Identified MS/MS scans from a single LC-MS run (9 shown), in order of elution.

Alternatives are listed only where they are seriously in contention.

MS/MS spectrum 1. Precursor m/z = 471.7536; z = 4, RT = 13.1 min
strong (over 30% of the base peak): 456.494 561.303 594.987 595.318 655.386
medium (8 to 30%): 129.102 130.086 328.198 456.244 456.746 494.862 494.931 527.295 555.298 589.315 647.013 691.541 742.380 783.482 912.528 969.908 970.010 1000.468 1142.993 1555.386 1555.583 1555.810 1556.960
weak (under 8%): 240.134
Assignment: TTERPANTTEKPTRGPK, 90%
Matched intensity: 58%
Backbone bonds with an ion: 5 of 16
Residues the ladder does not order: E3-T9, P12-K17
Assignments: 129.102 is y1-H2O+; 130.086 is y1-NH3+; 328.198 is y6++; 456.244 is internal TEKP; 561.303 is y15+++; 594.987 is y16+++; 595.318 is y16+++ isotope; 655.386 is y6+; 783.482 is y7+; 912.528 is y8+

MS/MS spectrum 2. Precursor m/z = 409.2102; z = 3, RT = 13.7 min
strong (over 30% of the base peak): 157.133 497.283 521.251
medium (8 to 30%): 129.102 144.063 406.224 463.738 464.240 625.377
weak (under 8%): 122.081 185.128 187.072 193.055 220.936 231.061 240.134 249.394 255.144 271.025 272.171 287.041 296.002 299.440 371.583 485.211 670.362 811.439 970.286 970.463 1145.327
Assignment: AIDDGEKPQPR, 99%
Matched intensity: 71%
Backbone bonds with an ion: 6 of 10
Residues the ladder does not order: A1-I2, G5-E6, P8-Q9, P10-R11
Assignments: 157.133 is a2+; 185.128 is b2+; 187.072 is internal GE; 231.061 is internal DD; 255.144 is y2-NH3+; 272.171 is y2+; 406.224 is y7++; 463.738 is y8++; 464.240 is y8++ isotope; 497.283 is y4+; 521.251 is y9++; 625.377 is y5+; 811.439 is y7+

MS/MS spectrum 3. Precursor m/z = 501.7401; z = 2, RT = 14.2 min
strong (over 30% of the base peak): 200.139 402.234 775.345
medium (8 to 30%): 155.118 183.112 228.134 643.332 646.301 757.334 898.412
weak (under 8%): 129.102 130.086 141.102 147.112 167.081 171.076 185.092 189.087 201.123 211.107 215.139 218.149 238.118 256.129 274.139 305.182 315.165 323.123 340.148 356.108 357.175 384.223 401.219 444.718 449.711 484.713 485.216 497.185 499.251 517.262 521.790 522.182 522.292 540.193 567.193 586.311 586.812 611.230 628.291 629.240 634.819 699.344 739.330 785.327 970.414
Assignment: NIEEDPSAK, 99%
Matched intensity: 77%
Backbone bonds with an ion: 8 of 8
Residues the ladder does not order: none
Assignments: 129.102 is y1-H2O+; 130.086 is y1-NH3+; 147.112 is y1+; 167.081 is internal PS-H2O; 185.092 is internal PS; 200.139 is a2+; 201.123 is y2-NH3+; 211.107 is b2-NH3+; 218.149 is y2+; 228.134 is b2+; 238.118 is internal PSA-H2O; 256.129 is internal PSA; 305.182 is y3+; 340.148 is b3-NH3+; 357.175 is b3+; 384.223 is y4-H2O+; 402.234 is y4+; 444.718 is y8++; 499.251 is y5-H2O+; 517.262 is y5+; 628.291 is y6-H2O+; 646.301 is y6+; 757.334 is y7-H2O+; 775.345 is y7+; 785.327 is b7+

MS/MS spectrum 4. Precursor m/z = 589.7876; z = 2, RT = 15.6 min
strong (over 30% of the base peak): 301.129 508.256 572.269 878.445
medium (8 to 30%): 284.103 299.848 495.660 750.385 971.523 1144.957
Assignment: YHGAYQNGLR, 90%
Matched intensity: 64%
Backbone bonds with an ion: 3 of 9
Residues the ladder does not order: G3-A4, Y5-R10
Assignments: 301.129 is b2+; 508.256 is y9++; 750.385 is y6+; 878.445 is y8+

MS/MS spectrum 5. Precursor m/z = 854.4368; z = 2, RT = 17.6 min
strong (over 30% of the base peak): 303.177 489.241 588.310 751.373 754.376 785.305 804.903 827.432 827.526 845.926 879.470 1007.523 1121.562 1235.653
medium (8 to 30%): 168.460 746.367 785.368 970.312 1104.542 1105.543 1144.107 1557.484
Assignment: VTGSELNQKYVGEGAR, 99%
Matched intensity: 71%
Backbone bonds with an ion: 9 of 15
Residues the ladder does not order: G3-L6, G12-E13, G14-R16
Assignments: 303.177 is y3+; 489.241 is y5+; 588.310 is y6+; 751.373 is y7+; 754.376 is y14++; 804.903 is y15++; 845.926 is parent-NH3++; 879.470 is y8+; 1007.523 is y9+; 1104.542 is y10-NH3+; 1105.543 is y10-NH3+ isotope; 1121.562 is y10+

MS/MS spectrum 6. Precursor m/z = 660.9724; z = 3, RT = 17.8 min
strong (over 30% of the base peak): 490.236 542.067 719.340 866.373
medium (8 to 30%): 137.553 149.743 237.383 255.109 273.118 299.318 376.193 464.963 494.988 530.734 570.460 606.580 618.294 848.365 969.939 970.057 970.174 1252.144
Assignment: ASNAGGVATSGLEM(ox)TQNSNR, 90%
Matched intensity: 42%
Backbone bonds with an ion: 6 of 19
Residues the ladder does not order: A1-N3, A4-E13, S18-R20
Assignments: 255.109 is b3-H2O+; 273.118 is b3+; 376.193 is y3+; 490.236 is y4+; 618.294 is y5+; 719.340 is y6+; 848.365 is y7-H2O+; 866.373 is y7+

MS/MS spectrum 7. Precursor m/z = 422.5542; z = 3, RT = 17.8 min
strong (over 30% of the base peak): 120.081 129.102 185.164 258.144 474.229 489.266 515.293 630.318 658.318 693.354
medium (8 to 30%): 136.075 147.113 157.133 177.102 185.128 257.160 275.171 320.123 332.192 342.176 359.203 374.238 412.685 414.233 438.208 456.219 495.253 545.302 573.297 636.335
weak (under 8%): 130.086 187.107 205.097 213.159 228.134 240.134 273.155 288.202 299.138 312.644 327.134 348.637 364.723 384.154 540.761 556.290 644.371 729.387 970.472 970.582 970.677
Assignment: KSGSGGVGFDVQK, 99%
Matched intensity: 63%
Backbone bonds with an ion: 8 of 12
Residues the ladder does not order: K1-G3, S4-G6
Assignments: 120.081 is imm(F); 129.102 is y1-H2O+; 130.086 is y1-NH3+; 147.113 is y1+; 177.102 is internal GF-CO; 205.097 is internal GF; 228.134 is internal VQ; 257.160 is y2-H2O+; 258.144 is y2-NH3+; 273.155 is b3+; 275.171 is y2+; 320.123 is internal GFD; 342.176 is b4-H2O+; 374.238 is y3+; 456.219 is b6-H2O+; 474.229 is b6+; 489.266 is y4+; 545.302 is a7+; 573.297 is b7+; 630.318 is b8+; 636.335 is y5+; 693.354 is y6+

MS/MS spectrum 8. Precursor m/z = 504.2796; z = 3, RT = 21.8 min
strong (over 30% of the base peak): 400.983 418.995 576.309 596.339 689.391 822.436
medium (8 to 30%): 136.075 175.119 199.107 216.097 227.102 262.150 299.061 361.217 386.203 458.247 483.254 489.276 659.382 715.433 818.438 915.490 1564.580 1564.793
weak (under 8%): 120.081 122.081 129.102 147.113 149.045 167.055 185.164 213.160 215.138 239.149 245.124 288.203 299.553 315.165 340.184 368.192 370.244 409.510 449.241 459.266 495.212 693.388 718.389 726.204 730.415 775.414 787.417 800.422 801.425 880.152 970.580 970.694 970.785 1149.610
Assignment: KQEPLPEISQVSR, 99%
Matched intensity: 64%
Backbone bonds with an ion: 10 of 12
Residues the ladder does not order: K1-E3
Assignments: 120.081 is b2-H2O++; 175.119 is y1+; 199.107 is internal EP-CO; 216.097 is internal SQ; 227.102 is internal EP; 239.149 is b2-H2O+; 245.124 is y2-NH3+; 262.150 is y2+; 315.165 is internal SQV; 340.184 is internal EPL; 361.217 is y3+; 368.192 is b3-H2O+; 386.203 is b3+; 449.241 is y8-H2O++; 458.247 is y8++; 483.254 is b4+; 489.276 is y4+; 576.309 is y5+; 596.339 is b5+; 689.391 is y6+; 693.388 is b6+; 800.422 is y7-H2O+; 818.438 is y7+; 822.436 is b7+; 915.490 is y8+

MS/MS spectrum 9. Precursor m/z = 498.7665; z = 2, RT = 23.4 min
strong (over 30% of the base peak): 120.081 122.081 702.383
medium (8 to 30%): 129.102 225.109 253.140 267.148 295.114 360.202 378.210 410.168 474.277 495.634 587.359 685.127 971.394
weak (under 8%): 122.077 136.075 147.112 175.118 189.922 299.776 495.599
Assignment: FFDLGNKR, 99%
Matched intensity: 41%
Backbone bonds with an ion: 4 of 7
Residues the ladder does not order: G5-K7
Assignments: 120.081 is imm(F); 175.118 is y1+; 267.148 is a2+; 410.168 is b3+; 474.277 is y4+; 587.359 is y5+; 702.383 is y6+

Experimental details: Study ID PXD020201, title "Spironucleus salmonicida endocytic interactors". Material from Spironucleus salmonicida was analysed. The study looks at the endocytic system of Giardia lamblia and related metamonads, including clathrin heavy chain (CHC) and light chain across lineages. For Spironucleus salmonicida, HA-tagged CHC interactors were identified by native (non-cross-linked) co-immunoprecipitation, with co-IPs from non-transgenic wild-type parasites as controls. Conditions of this sample: extract: native anti-HA co-immunoprecipitation eluate. Enzyme: trypsin. The instrument used was Orbitrap Fusion Lumos.